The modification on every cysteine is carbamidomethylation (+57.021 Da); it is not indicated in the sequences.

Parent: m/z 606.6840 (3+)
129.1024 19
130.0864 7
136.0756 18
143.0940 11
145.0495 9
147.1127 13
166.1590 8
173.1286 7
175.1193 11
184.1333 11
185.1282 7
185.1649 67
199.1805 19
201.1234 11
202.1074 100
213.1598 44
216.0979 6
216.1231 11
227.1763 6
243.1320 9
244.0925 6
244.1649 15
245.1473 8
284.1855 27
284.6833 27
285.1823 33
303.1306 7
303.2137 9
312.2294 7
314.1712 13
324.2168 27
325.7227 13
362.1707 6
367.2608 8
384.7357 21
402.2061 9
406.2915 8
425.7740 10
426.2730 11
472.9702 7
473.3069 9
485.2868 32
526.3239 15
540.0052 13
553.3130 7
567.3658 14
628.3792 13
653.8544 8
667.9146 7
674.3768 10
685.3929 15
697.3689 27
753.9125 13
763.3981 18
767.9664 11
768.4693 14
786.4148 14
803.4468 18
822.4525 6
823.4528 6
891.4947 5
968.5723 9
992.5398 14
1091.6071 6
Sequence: LVVISSGAVTKPDSLGFK 99%
Modifications: none; Elemental formula: C83H140N20O25; Calculated mass: 1817.0299 Da; Precursor error: +0.2 ppm; Matched intensity: 30%; From protein: NAD(P)-binding domain-containing protein (Esi_0444_0006, D7G1A3); Location: 167-184; Taxon: Ectocarpus siliculosus; Measured neutral mass: 1817.030 Da; Residues whose order the peaks leave open: L1-V2, S6-A8, P12-F17
Assigned peaks: 129.1024 [y1-18] | 130.0864 [y1-17] | 147.1127 [y1] | 185.1649 [a2] | 213.1598 [b2] | 216.0979 [int SGA] | 303.1306 [int SSGA] | 312.2294 [b3] | 426.2730 [int VTKP] | 653.8544 [y13^2+] | 697.3689 [y14^2+] | 753.9125 [y15^2+] | 763.3981 [y7] | 803.4468 [y16^2+] | 891.4947 [y8] | 992.5398 [y9] | 1091.6071 [y10]

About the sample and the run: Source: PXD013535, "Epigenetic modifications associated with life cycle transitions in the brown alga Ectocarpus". The sample analysed here came from Ectocarpus siliculosus. Sample conditions: strain: Ec32; material: histones from isolated nuclei; extract: acid-extracted histones, SDS-PAGE gel band, protease digest. The proteins had been digested by trypsin. Data were collected with HCD fragmentation on Q Exactive HF-X.